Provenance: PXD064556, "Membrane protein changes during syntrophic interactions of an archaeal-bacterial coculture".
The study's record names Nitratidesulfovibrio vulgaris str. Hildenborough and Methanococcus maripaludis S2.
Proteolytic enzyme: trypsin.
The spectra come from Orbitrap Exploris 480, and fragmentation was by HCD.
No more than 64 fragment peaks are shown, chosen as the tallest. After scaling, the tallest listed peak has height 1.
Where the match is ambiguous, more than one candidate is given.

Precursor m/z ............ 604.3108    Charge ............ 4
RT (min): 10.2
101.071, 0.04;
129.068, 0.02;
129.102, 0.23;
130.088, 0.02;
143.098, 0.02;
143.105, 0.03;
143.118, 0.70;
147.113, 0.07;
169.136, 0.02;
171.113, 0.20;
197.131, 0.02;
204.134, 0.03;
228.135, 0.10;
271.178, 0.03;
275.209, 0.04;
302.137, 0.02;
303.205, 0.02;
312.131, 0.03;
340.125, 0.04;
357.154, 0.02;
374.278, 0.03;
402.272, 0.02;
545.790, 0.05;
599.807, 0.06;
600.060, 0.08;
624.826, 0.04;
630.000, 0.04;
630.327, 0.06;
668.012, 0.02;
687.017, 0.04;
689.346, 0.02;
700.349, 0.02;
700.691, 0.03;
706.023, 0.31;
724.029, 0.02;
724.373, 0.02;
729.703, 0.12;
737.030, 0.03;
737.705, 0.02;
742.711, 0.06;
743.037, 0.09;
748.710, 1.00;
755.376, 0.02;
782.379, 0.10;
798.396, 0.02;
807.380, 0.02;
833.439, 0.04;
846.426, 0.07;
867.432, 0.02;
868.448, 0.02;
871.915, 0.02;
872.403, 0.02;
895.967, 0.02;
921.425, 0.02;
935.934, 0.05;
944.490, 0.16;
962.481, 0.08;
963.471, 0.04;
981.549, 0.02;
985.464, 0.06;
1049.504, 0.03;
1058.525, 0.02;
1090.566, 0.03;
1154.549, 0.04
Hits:
1. GLGAGGNPVKGEESAKENSEEVKK (confidence 99%)
Theoretical neutral mass: 2413.2085 Da
Precursor mass error: +2.3 ppm
Intensity explained: 79%
Bonds covered: 17 of 23
Protein: Cell division protein FtsZ (ftsZ, Q6LXB6)
Stretches of unproven order: G1-L2, G11-E12, S14-A15, N18-E21
What each peak is: 101.071 (GA-CO internal) | 129.068 (GA internal) | 129.102 (y1-H2O) | 130.088 (y1-NH3) | 143.118 (a2) | 147.113 (y1) | 169.136 (PV-CO internal) | 171.113 (b2) | 197.131 (PV internal) | 228.135 (b3) | 275.209 (y2) | 374.278 (y3) | 545.790 (y9²⁺) | 599.807 (parent-H2O⁴⁺) | 600.060 (parent-NH3⁴⁺) | 624.826 (y11²⁺) | 630.000 (y17³⁺) | 668.012 (y18³⁺) | 687.017 (y19³⁺) | 689.346 (y12²⁺) | 706.023 (y20³⁺) | 729.703 (y21³⁺) | 748.710 (y22³⁺) | 782.379 (y14²⁺) | 833.439 (y7) | 846.426 (y15²⁺) | 895.967 (y16²⁺) | 944.490 (y17²⁺) | 962.481 (y8) | 1058.525 (y20²⁺) | 1090.566 (y9)